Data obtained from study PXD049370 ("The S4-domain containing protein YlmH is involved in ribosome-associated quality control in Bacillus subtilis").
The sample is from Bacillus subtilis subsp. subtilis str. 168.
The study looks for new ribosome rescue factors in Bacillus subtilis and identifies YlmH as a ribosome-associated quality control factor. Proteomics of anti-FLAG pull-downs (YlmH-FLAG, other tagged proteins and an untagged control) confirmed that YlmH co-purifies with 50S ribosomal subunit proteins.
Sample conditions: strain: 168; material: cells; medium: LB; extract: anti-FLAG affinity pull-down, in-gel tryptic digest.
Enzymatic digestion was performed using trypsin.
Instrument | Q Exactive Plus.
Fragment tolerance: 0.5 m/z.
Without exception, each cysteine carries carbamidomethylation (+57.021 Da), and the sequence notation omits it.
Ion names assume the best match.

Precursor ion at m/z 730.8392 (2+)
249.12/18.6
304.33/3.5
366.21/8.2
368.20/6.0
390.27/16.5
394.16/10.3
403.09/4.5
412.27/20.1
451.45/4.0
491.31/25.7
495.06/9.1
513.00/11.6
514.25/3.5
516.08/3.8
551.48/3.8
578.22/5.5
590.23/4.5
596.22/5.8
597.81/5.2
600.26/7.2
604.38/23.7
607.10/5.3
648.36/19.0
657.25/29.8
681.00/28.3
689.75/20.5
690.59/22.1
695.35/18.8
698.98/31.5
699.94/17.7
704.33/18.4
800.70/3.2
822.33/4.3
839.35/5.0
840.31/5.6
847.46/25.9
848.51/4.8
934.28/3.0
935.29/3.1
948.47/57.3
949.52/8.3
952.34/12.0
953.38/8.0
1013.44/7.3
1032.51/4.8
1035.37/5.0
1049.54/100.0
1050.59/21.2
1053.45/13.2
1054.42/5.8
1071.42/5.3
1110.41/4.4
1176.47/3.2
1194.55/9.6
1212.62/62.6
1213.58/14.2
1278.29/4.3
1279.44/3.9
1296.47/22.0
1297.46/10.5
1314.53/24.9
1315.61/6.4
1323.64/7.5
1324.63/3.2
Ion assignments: 390.27 is y3, 491.31 is y4, 604.38 is y5, 847.46 is y7, 948.47 is y8, 1049.54 is y9, 1212.62 is y10, 249.12 is b2, 412.27 is b3, 1071.42 is b9, 1314.53 is b11, 1032.51 is y9-17, 1194.55 is y10-18, 597.81 is y10-18^2, 648.36 is y11-18^2, 394.16 is b3-18, 596.22 is b5-18, 839.35 is b7-18, 840.31 is b7-17, 952.34 is b8-18, 1053.45 is b9-18, 848.51 is y7 iso1, 949.52 is y8 iso1, 1050.59 is y9 iso1, 1213.58 is y10 iso1, 1315.61 is b11 iso1
Sequence: M(+15.99)TYTTNELTGWK
Estimated confidence: almost certain
Calculated mass: 1459.6653 Da
Matched intensity: 59%
Bonds covered: 8 of 11
Measured neutral mass: 1459.664 Da
Order not shown by the fragments: M1-T2, N6-E7, G10-W11